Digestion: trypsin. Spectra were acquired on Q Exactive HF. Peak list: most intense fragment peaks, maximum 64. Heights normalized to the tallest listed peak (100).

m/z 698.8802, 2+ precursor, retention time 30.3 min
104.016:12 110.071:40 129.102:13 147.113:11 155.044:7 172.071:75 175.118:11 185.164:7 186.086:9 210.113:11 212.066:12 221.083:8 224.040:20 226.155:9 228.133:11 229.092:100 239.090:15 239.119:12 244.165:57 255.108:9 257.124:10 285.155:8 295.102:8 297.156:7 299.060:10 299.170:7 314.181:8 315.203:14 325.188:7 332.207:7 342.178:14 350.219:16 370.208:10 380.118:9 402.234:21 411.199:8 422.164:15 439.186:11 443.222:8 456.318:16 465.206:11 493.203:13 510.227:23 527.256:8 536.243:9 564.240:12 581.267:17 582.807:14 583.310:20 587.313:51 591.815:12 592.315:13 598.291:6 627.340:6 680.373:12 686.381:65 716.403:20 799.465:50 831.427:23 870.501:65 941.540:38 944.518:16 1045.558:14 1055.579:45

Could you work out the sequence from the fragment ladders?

The precursor at m/z 698.8802 with charge 2+ has a neutral mass of 1395.746 Da.

y ions in order from the C-terminus, measured from water plus a proton (19.018):
y1 147.113: +128.095 = K
y2 244.165: +97.052 = P
y3 315.203: +71.038 = A
y4 402.234: +87.031 = S
y6 587.313: +185.079 = maybe A + N, or G + Q; order not shown
y7 686.381: +99.068 = V
y8 799.465: +113.084 = L/I
y9 870.501: +71.036 = A
y10 941.540: +71.039 = A
y11 1055.579: +114.039 = N
MH+ exceeds the last y ion by 341.17, corresponding to an unresolved gap

b series, read from the N-terminus, beginning at a proton (1.007):
b2 172.071: +171.064 = maybe G + N; order not shown
b3 229.092: +57.021 = G
b4 342.178: +113.086 = L/I
b6 527.256: +185.078 = maybe A + N, or G + Q; order not shown
b7 598.291: +71.035 = A

From these steps alone: [171.064]GLNAALV[185.079]SAPK. L stands for leucine or isoleucine, which have the same mass.

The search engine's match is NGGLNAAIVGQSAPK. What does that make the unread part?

- NG: calculated 171.064, observed 171.064
- GQ: calculated 185.080, observed 185.079
Calculated mass 1395.747 Da; observed 1395.746 Da.

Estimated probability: 99%
Peaks accounted for: 129.102 is y1-H2O | 147.113 is y1 | 155.044 is b2-NH3 | 172.071 is b2 | 186.086 is internal-NA | 212.066 is b3-NH3 | 226.155 is y2-H2O | 228.133 is internal-LN | 229.092 is b3 | 244.165 is y2 | 257.124 is internal-NAA | 285.155 is internal-GLN | 299.170 is internal-LNA | 314.181 is a4 | 315.203 is y3 | 342.178 is b4 | 370.208 is internal-LNAA | 402.234 is y4 | 510.227 is b6-NH3 | 527.256 is b6 | 581.267 is b7-NH3 | 587.313 is y6 | 598.291 is b7 | 686.381 is y7 | 799.465 is y8 | 870.501 is y9 | 941.540 is y10 | 1055.579 is y11